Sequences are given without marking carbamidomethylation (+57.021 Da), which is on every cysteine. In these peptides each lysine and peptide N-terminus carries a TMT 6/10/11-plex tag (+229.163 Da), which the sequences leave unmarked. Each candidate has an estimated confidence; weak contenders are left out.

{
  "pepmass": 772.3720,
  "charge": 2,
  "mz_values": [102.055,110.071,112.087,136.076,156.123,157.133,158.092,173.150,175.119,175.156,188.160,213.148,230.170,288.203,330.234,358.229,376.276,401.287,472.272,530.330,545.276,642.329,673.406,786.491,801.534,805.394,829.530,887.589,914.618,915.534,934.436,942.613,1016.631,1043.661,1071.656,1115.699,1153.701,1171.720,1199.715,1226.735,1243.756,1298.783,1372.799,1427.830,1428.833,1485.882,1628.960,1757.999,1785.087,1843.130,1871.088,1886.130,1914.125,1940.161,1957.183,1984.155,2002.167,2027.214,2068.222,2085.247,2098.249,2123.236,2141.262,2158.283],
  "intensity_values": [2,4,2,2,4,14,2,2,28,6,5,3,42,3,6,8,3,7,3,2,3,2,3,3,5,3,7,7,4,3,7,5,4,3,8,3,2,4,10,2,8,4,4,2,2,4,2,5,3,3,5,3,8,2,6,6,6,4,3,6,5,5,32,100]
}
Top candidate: EEGPYEVEVTY
Match confidence: possible, 40%
Peak labels: 102.055 imm. E | 136.076 imm. Y | 230.170 cleaved tag | 545.276 b3 | 642.329 b4 | 805.394 b5 | 934.436 b6

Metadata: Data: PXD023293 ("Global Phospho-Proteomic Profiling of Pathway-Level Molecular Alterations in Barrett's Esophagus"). Species: Homo sapiens. Proteolysis: trypsin. The experiment used Q Exactive HF-X as its mass spectrometer. These are deconvoluted peaks, so an ion of higher charge, the precursor included, can appear at its 1+ m/z.